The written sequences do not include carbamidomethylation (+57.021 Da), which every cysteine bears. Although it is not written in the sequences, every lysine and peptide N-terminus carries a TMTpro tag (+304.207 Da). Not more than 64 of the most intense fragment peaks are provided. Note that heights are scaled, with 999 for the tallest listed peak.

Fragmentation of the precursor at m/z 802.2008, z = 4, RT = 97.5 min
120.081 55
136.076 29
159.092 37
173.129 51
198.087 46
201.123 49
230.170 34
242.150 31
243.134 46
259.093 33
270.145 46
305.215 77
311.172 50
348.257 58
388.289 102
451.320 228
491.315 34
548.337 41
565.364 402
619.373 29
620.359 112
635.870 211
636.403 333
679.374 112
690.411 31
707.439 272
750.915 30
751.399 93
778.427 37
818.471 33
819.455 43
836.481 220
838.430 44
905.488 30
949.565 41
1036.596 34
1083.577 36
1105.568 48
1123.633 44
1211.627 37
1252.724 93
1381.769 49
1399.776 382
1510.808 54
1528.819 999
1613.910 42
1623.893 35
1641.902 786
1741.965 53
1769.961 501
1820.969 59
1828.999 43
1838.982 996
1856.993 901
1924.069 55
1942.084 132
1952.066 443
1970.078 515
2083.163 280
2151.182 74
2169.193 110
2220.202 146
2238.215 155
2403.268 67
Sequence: SVEMSKEELQSLISSLEAANK - confident, 99%
Modified residues: only the fixed ones
Calculated monoisotopic mass: 3204.7733 Da
Error: +0.2 ppm
Intensity explained: 86%
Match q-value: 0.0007
Protein: COMM domain containing 8 (Commd8, B0K015)
Residues: 167-187
Neutral mass: 3204.774 Da
Peptide ends: one end was not made by the enzyme
Order taken from the database: S1-V2
Peak assignments: 1528.819 -> b8, 1838.982 -> b11-H2O, 1856.993 -> b11, 1641.902 -> b9, 1970.078 -> b12, 1769.961 -> b10, 1952.066 -> b12-H2O, 565.364 -> y2, 1399.776 -> b7, 636.403 -> y3, 2083.163 -> b13, 707.439 -> y4, 451.320 -> y1, 836.481 -> y5, 635.870 -> b6 2+, 1942.084 -> a12, 620.359 -> b3, 751.399 -> b4, 1252.724 -> b6-H2O, 305.215 -> intact tag, 1510.808 -> b8-H2O, 1741.965 -> a10, 173.129 -> int. SL-CO, 1381.769 -> b7-H2O, 201.123 -> int. SL, 243.134 -> int. EL, 838.430 -> b5, 1123.633 -> y8, 1828.999 -> a11, 819.455 -> y5-NH3, 1613.910 -> a9, 548.337 -> y2-NH3, 949.565 -> y6, 778.427 -> int. SKEE, 1623.893 -> b9-H2O, 1036.596 -> y7, 491.315 -> b2, 818.471 -> y5-H2O, 259.093 -> int. EE, 690.411 -> y4-NH3, 242.150 -> int. LQ, 619.373 -> y3-NH3

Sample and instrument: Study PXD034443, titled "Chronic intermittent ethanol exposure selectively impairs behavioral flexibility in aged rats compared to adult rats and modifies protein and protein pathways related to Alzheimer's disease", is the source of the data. Organism of origin: Rattus norvegicus. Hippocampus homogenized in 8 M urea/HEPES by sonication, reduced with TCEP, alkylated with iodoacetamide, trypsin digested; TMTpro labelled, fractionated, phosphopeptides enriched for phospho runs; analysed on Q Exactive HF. Recorded for this sample: material: hippocampus; time: aged (70 weeks old at start); tmt mix: ethanol gavage and water gavage rats; fraction: 7. The digest was prepared with trypsin. MS/MS acquired on Q Exactive HF.